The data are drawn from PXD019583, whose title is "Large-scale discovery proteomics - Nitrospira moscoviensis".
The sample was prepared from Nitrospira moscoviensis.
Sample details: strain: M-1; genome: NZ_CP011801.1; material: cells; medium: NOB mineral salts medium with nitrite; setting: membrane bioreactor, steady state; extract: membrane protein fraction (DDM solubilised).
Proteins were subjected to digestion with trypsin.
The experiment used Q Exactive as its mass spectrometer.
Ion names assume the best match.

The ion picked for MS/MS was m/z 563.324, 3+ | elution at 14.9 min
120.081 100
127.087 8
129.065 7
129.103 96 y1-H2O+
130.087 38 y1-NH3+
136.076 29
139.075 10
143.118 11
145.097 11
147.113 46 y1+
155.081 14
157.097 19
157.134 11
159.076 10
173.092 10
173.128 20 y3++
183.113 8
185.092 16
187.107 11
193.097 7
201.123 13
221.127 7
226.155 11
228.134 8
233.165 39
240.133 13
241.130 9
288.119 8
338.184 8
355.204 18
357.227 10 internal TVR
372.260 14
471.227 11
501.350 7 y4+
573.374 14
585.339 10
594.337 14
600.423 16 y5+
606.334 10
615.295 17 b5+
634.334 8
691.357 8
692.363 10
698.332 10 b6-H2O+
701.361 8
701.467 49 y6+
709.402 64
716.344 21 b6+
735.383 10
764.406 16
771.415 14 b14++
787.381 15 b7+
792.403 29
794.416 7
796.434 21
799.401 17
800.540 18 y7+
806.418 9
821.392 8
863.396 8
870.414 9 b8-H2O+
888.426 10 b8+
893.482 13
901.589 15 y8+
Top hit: M(ox)PRDVTATVTVRVVK, 0.99
Elemental formula: C72H130N22O22S
Calculated monoisotopic mass: 1686.9451 Da
Bonds covered: 9 of 14
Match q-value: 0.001
Protein: Large ribosomal subunit protein bL9 (rplI, A0A0K2G6G8)
Position in protein: 132-146
Taxon: Nitrospira moscoviensis
Precursor neutral mass: 1686.950 Da
Residues whose order the peaks leave open: M1-V5
Likely also present: TRQTFTGPSPTRPAAP/3 at m/z 562.30, with y2+ 187.107, b5+ 634.334, y7+ 709.402, b6+ 735.383, b7+ 792.403, y8+ 796.434, y9+ 893.482